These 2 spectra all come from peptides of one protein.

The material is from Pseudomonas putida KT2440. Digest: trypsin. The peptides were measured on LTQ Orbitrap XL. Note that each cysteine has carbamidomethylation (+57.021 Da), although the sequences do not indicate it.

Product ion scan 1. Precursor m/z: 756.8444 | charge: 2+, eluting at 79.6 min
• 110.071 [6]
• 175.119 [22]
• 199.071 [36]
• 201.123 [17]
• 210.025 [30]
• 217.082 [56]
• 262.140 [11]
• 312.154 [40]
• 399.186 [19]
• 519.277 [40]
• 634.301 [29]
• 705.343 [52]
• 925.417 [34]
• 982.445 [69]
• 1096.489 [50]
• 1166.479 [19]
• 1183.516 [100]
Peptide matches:
1. ESISNGGYADGSLDK 99%
Fragment assignments:
• 110.071 [6] (unknown)
• 175.119 [22] (unknown)
• 199.071 [36] (b2-H2O)
• 201.123 [17] (internal-SI)
• 210.025 [30] (unknown)
• 217.082 [56] (b2)
• 262.140 [11] (y2)
• 312.154 [40] (b3-H2O)
• 399.186 [19] (b4-H2O)
• 519.277 [40] (y5)
• 634.301 [29] (y6)
• 705.343 [52] (y7)
• 925.417 [34] (y9)
• 982.445 [69] (y10)
• 1096.489 [50] (y11)
• 1166.479 [19] (y12-NH3)
• 1183.516 [100] (y12)

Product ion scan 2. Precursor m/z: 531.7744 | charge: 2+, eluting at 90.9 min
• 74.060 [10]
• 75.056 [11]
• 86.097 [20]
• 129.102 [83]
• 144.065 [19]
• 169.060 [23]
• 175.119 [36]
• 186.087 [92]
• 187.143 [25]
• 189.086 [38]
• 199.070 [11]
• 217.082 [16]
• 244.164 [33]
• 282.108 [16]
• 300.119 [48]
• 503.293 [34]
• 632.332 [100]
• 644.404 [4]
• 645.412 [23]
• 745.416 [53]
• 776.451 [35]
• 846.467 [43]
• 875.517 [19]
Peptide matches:
1. DTTLENTLR 99%
Fragment assignments:
• 74.060 [10] (immonium T)
• 75.056 [11] (unknown)
• 86.097 [20] (immonium L/I)
• 129.102 [83] (unknown)
• 144.065 [19] (unknown)
• 169.060 [23] (unknown)
• 175.119 [36] (y1)
• 186.087 [92] (unknown)
• 187.143 [25] (unknown)
• 189.086 [38] (a2)
• 199.070 [11] (b2-H2O)
• 217.082 [16] (b2)
• 244.164 [33] (unknown)
• 282.108 [16] (unknown)
• 300.119 [48] (b3-H2O)
• 503.293 [34] (y4)
• 632.332 [100] (y5)
• 644.404 [4] (unknown)
• 645.412 [23] (unknown)
• 745.416 [53] (y6)
• 776.451 [35] (unknown)
• 846.467 [43] (y7)
• 875.517 [19] (unknown)

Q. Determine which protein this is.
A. Helicase HerA central domain-containing protein (PP_4448, Q88EL4).

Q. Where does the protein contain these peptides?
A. ESISNGGYADGSLDK (331-345), DTTLENTLR (369-377).

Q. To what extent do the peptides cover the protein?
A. covered=24; length=587 residues; coverage=4%